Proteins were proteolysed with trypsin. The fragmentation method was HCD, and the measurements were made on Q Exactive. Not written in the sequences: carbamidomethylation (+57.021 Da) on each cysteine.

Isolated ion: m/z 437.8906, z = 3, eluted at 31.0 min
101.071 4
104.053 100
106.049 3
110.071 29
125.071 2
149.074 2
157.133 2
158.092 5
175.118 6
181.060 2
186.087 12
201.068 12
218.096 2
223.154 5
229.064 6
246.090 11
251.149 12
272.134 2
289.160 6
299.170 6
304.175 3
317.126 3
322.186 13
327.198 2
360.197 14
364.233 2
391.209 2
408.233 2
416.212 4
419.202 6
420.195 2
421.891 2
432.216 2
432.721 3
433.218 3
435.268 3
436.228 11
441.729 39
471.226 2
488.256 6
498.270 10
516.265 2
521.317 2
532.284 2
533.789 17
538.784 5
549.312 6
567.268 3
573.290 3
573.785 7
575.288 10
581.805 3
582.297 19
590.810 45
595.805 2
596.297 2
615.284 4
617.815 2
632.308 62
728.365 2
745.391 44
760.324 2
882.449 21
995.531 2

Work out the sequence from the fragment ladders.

With m/z 437.8906 and charge 3+, the precursor has a neutral mass of 1310.650 Da.

y ladder as read from the C-terminus, with water plus a proton (19.018) as the base:
y1 175.118: +156.100 = R
y2 289.160: +114.042 = N
y3 360.197: +71.037 = A
y4 488.256: +128.059 = Q
y5 575.288: +87.032 = S
y6 632.308: +57.020 = G
y7 745.391: +113.083 = L/I
y8 882.449: +137.058 = H
y9 995.531: +113.082 = L/I
Step from the final y ion to the whole peptide (MH+): 316.13 = a gap (could be C(+57.02) + R, in either order)

Series: b; read from: N-terminus; start: a proton (1.007):
b2 246.090: +245.083 = a gap (could be M + N, in either order)
b3 317.126: +71.036 = A
b5 567.268: +250.142 = a gap (could be H + L/I, in either order)

These steps get as far as [245.083]ALHLGSQANR, leaving the gaps open. Leu and Ile weigh the same, so both are written L.

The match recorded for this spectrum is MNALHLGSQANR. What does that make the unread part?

245.083 = MN (calculated 245.083)
Calculated mass 1310.651 Da; observed 1310.650 Da.

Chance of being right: 99%
Fragment annotation: y1 at 175.118 | y2 at 289.160 | y3 at 360.197 | y4 at 488.256 | y5 at 575.288 | y6 at 632.308 | y7 at 745.391 | y8 at 882.449 | y8(2+) at 441.729 | y9 at 995.531 | y9(2+) at 498.270 | y10(2+) at 533.789 | y11(2+) at 590.810 | b2 at 246.090 | b3 at 317.126 | b5 at 567.268 | y1-NH3 at 158.092 | y2-NH3 at 272.134 | y4-NH3 at 471.226 | y6-NH3 at 615.284 | y7-NH3 at 728.365 | y8-H2O(2+) at 432.721 | y8-NH3(2+) at 433.218 | y11-H2O(2+) at 581.805 | y11-NH3(2+) at 582.297 | b2-NH3 at 229.064 | a2 at 218.096 | prec-NH3(3+) at 432.216 | NA internal at 186.087 | LH-CO internal at 223.154 | LH internal at 251.149 | NAL internal at 299.170 | ALH internal at 322.186 | LHL internal at 364.233 | ALHL internal at 435.268 | NALH internal at 436.228 | imm Q at 101.071 | imm M at 104.053 | imm H at 110.071